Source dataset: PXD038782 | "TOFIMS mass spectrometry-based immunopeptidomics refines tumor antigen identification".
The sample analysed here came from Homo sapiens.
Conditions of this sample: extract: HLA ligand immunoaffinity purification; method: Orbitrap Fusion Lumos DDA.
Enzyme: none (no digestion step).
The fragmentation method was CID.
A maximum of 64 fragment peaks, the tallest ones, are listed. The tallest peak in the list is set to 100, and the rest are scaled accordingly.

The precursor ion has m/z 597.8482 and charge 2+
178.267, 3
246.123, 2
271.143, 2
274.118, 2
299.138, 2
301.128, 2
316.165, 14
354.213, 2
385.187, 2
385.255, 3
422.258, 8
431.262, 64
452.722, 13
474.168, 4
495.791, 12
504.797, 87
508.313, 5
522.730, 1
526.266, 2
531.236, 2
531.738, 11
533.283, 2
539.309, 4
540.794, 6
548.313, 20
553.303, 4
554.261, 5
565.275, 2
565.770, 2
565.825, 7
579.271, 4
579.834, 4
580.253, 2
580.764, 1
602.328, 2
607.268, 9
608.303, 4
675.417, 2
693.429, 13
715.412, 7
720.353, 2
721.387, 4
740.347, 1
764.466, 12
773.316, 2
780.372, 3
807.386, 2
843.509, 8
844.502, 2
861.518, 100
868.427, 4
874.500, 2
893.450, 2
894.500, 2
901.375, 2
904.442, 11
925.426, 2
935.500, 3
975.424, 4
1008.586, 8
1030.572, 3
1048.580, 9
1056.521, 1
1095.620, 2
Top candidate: VSFPAGKFTIK, confident, 99%
PTMs: none
Calculated mass: 1193.6808 Da
Mass error: +0.8 ppm
Intensity explained: 71%
Backbone bonds with an ion: 8 of 10
Order not fixed by the main ion series: G6-K7, F8-T9
Explained peaks: [(861.518, "y8"), (504.797, "y9++"), (431.262, "y8++"), (548.313, "y10++"), (316.165, "b3-H2O"), (693.429, "y6"), (495.791, "y9-H2O++"), (764.466, "y7"), (1048.580, "b10"), (843.509, "y8-H2O"), (422.258, "y8-H2O++"), (1008.586, "y9"), (508.313, "y4"), (539.309, "y10-H2O++"), (1030.572, "b10-H2O"), (935.500, "b9"), (354.213, "internal PAGK"), (675.417, "y6-H2O"), (1095.620, "y10"), (602.328, "internal PAGKFT")]
Probably co-isolated: YYM[Oxidation]IGEQKF [z=2] - b3 474.168, y5 608.303, y6 721.387, b6 773.316, y7 868.427, b7 901.375